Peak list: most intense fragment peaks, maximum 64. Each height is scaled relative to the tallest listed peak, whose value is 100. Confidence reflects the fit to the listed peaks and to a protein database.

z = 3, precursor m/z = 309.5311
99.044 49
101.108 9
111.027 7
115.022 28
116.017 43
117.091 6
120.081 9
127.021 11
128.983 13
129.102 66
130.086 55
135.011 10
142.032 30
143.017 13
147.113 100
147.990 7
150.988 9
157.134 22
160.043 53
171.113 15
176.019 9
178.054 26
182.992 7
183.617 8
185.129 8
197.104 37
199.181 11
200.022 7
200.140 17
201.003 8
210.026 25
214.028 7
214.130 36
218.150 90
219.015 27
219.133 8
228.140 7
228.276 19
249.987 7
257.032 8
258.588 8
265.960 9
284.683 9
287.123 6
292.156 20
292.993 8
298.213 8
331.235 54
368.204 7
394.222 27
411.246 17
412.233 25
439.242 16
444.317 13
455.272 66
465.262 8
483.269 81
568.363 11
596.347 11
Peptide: GRPTAILAK
Confidence in the match: 0.99
Molecular formula: C41H75N13O11; Precursor error: +0.6 ppm; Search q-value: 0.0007; Precursor neutral mass: 925.571 Da; Residues whose order the peaks leave open: G1-R2, P3-T4
Fragment ions:
| m/z | ion |
|---|---|
| 147.113 | y_1 +K |
| 218.150 | y_2 +A |
| 331.235 | y_3 +L |
| 444.317 | y_4 +I |
| 214.130 | b_2 +GR |
| 412.233 | b_4 +PT |
| 483.269 | b_5 +A |
| 596.347 | b_6 +I |
| 129.102 | y_1-H2O |
| 130.086 | y_1-NH3 |
| 200.140 | y_2-H2O |
| 197.104 | b_2-NH3 |
| 394.222 | b_4-H2O |
| 465.262 | b_5-H2O |
| 455.272 | a_5 |
| 157.134 | int. AI-CO |
| 185.129 | int. AI |
| 298.213 | int. AIL |
| 101.108 | Imm-K |

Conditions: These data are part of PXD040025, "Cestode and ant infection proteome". The origin of the sample is Temnothorax nylanderi. Proteins were digested with trypsin. Instrument: Q Exactive HF, HCD.